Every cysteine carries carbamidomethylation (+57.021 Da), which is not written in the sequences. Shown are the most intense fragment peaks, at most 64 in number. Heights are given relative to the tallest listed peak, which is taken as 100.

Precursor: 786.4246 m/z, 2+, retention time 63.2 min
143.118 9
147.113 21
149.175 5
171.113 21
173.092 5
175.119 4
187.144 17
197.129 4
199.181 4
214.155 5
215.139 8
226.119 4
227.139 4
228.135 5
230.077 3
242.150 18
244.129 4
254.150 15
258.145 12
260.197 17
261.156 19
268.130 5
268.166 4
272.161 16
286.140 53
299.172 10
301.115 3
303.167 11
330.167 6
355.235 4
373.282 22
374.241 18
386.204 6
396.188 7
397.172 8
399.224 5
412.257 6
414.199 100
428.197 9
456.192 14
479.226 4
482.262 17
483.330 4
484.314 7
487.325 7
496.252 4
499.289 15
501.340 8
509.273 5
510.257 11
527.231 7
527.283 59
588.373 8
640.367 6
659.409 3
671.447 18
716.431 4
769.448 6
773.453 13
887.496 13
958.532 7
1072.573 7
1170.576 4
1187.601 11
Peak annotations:
y1 +K	147.113
y2 +N	261.156
y3 +L	374.241
y4 +I	487.325
y5 +T	588.373
y6 +A	659.409
y7 +G	716.431
y8 +G	773.453
y9 +N	887.496
y10 +A	958.532
y11 +N	1072.573
y12 +D	1187.601
b2 +VA	171.113
b3 +T	272.161
y2-NH3	244.129
y12-NH3	1170.576
b3-H2O	254.150
b5-H2O	482.262
a2	143.118
internal DNA	301.115
internal TLD	330.167
internal LDNA	414.199
Proposed sequence: VATLDNANGGATILNK [0.99]
PTMs: none
Molecular formula: C66H114N20O24
Precursor error: +2.0 ppm
Source protein: Autotransporter domain-containing protein (HMPREF0397_1624, D5REI9)
Protein's organism: Fusobacterium nucleatum
Neutral mass: 1570.835 Da
Stretches of unproven order: V1-A2

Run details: Sample source (organism): Fusobacterium nucleatum subsp. nucleatum ATCC 23726. Experimental condition: strain: ATCC 23726; material: cells; genome: NZ_CP028109.1. Proteins were cut into peptides with trypsin. Precursors were fragmented using HCD; instrument: Orbitrap Fusion.